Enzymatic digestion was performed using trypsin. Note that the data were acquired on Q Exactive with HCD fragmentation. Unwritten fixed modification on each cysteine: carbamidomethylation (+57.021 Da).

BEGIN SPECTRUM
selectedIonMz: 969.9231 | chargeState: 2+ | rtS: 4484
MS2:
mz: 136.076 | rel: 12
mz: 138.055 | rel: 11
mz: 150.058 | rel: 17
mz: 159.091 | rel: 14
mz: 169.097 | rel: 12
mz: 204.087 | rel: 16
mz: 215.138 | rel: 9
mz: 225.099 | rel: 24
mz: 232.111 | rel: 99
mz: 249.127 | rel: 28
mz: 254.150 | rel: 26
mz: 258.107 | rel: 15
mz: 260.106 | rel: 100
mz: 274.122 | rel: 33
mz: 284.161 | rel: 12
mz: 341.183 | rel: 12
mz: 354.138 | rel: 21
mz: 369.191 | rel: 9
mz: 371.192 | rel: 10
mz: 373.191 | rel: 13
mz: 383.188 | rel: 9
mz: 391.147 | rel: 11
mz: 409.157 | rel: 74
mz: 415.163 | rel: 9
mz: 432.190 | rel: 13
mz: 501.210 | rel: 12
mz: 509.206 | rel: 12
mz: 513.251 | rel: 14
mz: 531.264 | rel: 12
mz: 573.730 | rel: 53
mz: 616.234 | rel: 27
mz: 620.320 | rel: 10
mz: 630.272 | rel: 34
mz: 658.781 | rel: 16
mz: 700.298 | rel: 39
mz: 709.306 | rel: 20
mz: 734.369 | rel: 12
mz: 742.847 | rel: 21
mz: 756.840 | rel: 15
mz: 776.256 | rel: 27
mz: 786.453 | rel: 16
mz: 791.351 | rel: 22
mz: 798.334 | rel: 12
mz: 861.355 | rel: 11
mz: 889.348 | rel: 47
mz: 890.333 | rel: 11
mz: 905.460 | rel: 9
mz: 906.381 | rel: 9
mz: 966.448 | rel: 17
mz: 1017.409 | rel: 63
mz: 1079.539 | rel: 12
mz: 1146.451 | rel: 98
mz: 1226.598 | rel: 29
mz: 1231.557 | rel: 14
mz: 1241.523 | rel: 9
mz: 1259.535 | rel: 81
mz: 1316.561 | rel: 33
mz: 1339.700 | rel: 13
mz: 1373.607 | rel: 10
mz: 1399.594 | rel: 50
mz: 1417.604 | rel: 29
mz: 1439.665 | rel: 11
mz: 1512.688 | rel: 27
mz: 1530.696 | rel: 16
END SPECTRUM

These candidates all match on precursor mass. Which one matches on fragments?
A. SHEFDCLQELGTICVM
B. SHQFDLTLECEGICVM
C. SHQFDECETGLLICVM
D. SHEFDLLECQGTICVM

Final answer: A, SHEFDCLQELGTICVM.

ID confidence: very high
Identified fragments: 150.058 = y1+ | 215.138 = internal TI | 225.099 = b2+ | 232.111 = internal CV-CO | 249.127 = y2+ | 258.107 = internal QE | 260.106 = internal CV | 274.122 = internal CL | 354.138 = b3+ | 371.192 = internal LQE | 373.191 = internal ICV | 391.147 = y3-H2O+ | 409.157 = y3+ | 432.190 = internal GTIC | 501.210 = b4+ | 509.206 = b8++ | 573.730 = b9++ | 616.234 = b5+ | 630.272 = b10++ | 658.781 = b11++ | 700.298 = b12-H2O++ | 709.306 = b12++ | 756.840 = b13-H2O++ | 861.355 = a7+ | 889.348 = b7+ | 1017.409 = b8+ | 1146.451 = b9+ | 1241.523 = b10-H2O+ | 1259.535 = b10+ | 1316.561 = b11+ | 1399.594 = b12-H2O+ | 1417.604 = b12+ | 1512.688 = b13-H2O+ | 1530.696 = b13+